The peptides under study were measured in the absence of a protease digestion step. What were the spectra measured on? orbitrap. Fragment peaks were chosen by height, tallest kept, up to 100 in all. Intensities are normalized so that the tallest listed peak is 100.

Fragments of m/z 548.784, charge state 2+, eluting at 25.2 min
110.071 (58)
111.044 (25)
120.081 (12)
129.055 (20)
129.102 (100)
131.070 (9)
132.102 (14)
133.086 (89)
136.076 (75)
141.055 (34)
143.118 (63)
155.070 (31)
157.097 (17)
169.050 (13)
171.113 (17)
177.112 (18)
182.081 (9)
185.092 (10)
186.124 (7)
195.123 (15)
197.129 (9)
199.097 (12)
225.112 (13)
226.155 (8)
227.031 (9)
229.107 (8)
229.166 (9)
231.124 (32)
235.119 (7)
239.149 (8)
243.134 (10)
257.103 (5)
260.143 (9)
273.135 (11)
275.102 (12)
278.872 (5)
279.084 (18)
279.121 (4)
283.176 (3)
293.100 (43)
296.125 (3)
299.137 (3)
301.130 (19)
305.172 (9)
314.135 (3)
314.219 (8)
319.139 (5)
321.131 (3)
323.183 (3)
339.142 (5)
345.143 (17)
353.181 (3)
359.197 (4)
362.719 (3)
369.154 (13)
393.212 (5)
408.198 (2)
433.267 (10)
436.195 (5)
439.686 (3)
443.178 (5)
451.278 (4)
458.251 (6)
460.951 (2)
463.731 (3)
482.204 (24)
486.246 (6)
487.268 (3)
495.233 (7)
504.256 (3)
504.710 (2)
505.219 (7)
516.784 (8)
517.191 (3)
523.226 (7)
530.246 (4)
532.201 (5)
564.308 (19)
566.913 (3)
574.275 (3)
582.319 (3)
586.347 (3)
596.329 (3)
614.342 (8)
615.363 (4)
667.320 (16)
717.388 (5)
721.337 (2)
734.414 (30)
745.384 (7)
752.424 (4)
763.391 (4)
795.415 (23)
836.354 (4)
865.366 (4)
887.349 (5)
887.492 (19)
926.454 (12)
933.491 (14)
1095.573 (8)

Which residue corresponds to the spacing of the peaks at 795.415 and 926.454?
The difference is 131.039, which corresponds to methionine (M), residue mass 131.040.

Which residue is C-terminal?
Tyrosine, i.e. Y.

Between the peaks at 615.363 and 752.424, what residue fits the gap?
That is a gap of 137.061, so it matches histidine (H) (residue mass 137.059).

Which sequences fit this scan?
* GLMKGKHYY (prob. 99%)

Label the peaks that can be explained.
- y1, 182.08
- y2, 345.14
- y3, 482.20
- y5, 667.32
- y6, 795.42
- y7, 926.45
- y7(2+), 463.73
- b2, 171.11
- b5, 487.27
- b6, 615.36
- b7, 752.42
- b8(2+), 458.25
- b7-H2O, 734.41
- a2, 143.12
- internal KGK, 314.22
- internal GKH, 323.18
- internal KGKH, 451.28
- internal GKHY, 486.25
- imm. H, 110.07
- imm. Y, 136.08

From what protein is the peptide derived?
ATP-dependent RNA helicase DDX1 (DDX1, Q92499), residues 127 to 135.

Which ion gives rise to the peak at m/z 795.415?
That peak, m/z 795.415, is y6: the last 6 residues (KGKHYY), charge 1+.

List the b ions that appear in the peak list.
b2, b5, b6, b7 and b8.

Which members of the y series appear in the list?
y1, y2, y3, y5, y6 and y7.